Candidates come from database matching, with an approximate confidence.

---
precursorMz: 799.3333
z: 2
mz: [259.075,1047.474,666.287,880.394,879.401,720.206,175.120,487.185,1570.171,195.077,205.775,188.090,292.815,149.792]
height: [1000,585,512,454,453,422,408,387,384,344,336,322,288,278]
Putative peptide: (pyro)-QM(ox)LDPANYGTGM(ox)ER, probability 90%
Modified residues: cyclisation to pyroglutamate on the N-terminus, oxidation on M2 and oxidation on M12; Elemental formula: C65H100N18O25S2; Precursor mass error: -1.7 ppm; Backbone bonds with an ion: 4 of 13; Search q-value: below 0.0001; Species: Homo sapiens; Precursor neutral mass: 1596.652 Da; Order not shown by the fragments: Q1-M2, L3-D4, P5-Y8, G9-E13
Labelled peaks: 175.120: y1 +R, 666.287: y6, 259.075: b2 +(pyro)-QM(ox), 487.185: b4 +LD, 879.401: y8-64, 195.077: b2-64

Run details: Sample from Homo sapiens. Conditions of this sample: material: cells; extract: streptavidin pull-down of biotinylated proteins. The proteins had been digested by trypsin. Run on Q Exactive HF. These are deconvoluted peaks, so an ion of higher charge, the precursor included, can appear at its 1+ m/z.